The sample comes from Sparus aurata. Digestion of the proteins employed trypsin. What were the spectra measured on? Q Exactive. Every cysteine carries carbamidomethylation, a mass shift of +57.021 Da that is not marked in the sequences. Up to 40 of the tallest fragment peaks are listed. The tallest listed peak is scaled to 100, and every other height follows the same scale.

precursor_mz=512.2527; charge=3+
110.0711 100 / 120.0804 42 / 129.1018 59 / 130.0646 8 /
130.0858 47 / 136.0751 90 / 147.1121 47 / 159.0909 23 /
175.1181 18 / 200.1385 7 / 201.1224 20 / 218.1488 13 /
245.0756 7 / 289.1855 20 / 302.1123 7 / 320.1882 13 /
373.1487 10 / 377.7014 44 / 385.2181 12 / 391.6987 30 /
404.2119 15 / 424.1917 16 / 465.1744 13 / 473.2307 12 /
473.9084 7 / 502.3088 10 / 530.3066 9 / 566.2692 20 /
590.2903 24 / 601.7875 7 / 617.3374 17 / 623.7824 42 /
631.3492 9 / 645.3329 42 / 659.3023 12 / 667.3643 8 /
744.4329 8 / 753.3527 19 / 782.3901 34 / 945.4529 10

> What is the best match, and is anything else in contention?
DIRPYHYWDAAK - 99%

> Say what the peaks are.
imm. H at 110.07; y1-H2O at 129.10; y1-NH3 at 130.09; imm. Y at 136.08; y1 at 147.11; imm. W at 159.09; y2-H2O at 200.14; a2 at 201.12; y2 at 218.15; y3 at 289.19; internal-WD at 302.11; internal-WDA at 373.15; b3 at 385.22; b6++ at 391.70; y4 at 404.21; internal-YWD at 465.17; b7++ at 473.23; y11+++ at 473.91; internal-IRPY at 530.31; b8++ at 566.27; y5 at 590.29; a5 at 617.34; b9++ at 623.78; b5 at 645.33; b10++ at 659.30; y6 at 753.35; b6 at 782.39; b7 at 945.45